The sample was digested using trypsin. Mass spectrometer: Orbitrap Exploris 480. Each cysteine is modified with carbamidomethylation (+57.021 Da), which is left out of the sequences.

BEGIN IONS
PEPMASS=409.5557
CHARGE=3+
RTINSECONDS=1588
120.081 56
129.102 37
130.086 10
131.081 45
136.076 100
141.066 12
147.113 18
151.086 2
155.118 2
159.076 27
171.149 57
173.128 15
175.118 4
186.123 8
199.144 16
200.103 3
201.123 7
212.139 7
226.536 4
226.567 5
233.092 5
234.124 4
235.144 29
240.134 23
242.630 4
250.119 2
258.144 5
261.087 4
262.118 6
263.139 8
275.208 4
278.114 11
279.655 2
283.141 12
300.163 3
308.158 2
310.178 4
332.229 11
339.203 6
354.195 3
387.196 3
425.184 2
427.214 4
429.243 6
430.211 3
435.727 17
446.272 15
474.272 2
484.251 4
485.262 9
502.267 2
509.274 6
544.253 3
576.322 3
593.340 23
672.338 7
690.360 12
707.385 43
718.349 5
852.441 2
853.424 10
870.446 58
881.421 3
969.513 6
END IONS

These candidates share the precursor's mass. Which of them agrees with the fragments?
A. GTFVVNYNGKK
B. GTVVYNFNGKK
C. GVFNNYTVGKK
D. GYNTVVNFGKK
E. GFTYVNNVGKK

Answer B: GTVVYNFNGKK. For the b and y ions, the match counts are 5 for A, 13 for B, 3 for C, 4 for D and 3 for E.

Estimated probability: 99%
Marked peaks: 120.081 [imm F], 129.102 [y1-H2O], 130.086 [y1-NH3], 131.081 [a2], 136.076 [imm Y], 141.066 [b2-H2O], 147.113 [y1], 159.076 [b2], 171.149 [int VV-CO], 173.128 [int TV-CO], 186.123 [int GK], 199.144 [int VV], 201.123 [int TV], 234.124 [int NF-CO], 235.144 [int VY-CO], 240.134 [b3-H2O], 250.119 [int YN-CO], 258.144 [b3], 262.118 [int NF], 263.139 [int VY], 275.208 [y2], 278.114 [int YN], 332.229 [y3], 339.203 [b4-H2O], 354.195 [y6++], 425.184 [int YNF], 427.214 [y7-NH3++], 429.243 [y4-NH3], 435.727 [y7++], 446.272 [y4], 485.262 [y8++], 502.267 [b5-H2O], 593.340 [y5], 690.360 [y6-NH3], 707.385 [y6], 853.424 [y7-NH3], 870.446 [y7], 969.513 [y8]